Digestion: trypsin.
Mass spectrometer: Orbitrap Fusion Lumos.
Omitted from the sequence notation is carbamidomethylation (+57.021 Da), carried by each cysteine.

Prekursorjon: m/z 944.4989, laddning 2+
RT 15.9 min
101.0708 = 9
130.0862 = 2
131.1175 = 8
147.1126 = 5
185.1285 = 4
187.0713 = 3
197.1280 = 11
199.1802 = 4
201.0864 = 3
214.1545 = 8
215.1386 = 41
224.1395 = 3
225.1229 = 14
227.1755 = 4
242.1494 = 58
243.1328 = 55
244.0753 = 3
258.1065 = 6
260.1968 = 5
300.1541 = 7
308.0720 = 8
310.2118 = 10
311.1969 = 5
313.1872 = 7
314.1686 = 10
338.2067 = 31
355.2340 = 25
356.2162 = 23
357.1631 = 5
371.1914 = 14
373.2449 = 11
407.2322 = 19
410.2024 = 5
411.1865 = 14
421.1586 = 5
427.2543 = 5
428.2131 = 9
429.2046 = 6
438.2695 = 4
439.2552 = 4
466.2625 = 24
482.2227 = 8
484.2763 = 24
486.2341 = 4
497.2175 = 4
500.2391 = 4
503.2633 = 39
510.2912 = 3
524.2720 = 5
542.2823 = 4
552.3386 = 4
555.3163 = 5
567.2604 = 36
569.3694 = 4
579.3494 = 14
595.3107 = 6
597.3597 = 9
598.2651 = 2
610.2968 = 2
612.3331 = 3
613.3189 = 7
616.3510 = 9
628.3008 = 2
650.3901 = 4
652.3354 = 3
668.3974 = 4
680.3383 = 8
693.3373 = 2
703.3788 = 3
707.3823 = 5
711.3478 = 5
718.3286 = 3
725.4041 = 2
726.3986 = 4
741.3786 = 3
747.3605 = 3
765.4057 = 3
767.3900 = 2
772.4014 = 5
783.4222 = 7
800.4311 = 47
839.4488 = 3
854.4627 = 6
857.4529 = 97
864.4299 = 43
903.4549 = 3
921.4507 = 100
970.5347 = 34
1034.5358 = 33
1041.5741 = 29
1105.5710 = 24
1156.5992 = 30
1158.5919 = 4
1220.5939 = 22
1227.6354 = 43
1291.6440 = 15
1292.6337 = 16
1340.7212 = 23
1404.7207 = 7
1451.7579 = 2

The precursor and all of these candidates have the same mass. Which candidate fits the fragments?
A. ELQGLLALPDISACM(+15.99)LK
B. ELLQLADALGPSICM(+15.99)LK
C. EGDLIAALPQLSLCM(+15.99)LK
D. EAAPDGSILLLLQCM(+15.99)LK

ELLQLADALGPSICM(+15.99)LK, labeled B. Matches (b and y ions) = 7 for A, 18 for B, 9 for C and 5 for D.

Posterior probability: 0.99
Peak assignments:
y1 147.11
y2 260.20
y3 407.23
y4 567.26
y7 864.43
y8 921.45
y9 1034.54
y10 1105.57
y11 1220.59
y12 1291.64
y13 1404.72
b2 243.13
b3 356.22
b4 484.28
b5 597.36
b6 668.40
b7 783.42
b8 854.46
y1-17 130.09
y4-64 503.26
y5-64 616.35
y6-64 703.38
y7-64 800.43
y8-64 857.45
y9-64 970.53
y10-64 1041.57
y11-64 1156.60
y12-64 1227.64
y13-64 1340.72
b2-18 225.12
b3-18 338.21
b4-18 466.26
b5-18 579.35
b6-18 650.39
b7-18 765.41
a2 215.14
int LA 185.13
int AD 187.07
int LL-28 199.18
int LQ-28 214.15
int LL 227.18
int LQ 242.15
int ADA 258.11
int LAD 300.15
int CM(+15.99) 308.07
int QLA 313.19
int LLQ 355.23
int LADA 371.19
int ICM(+15.99) 421.16
int QLAD 428.21
int PSICM(+15.99)L 718.33
imm(Q) 101.07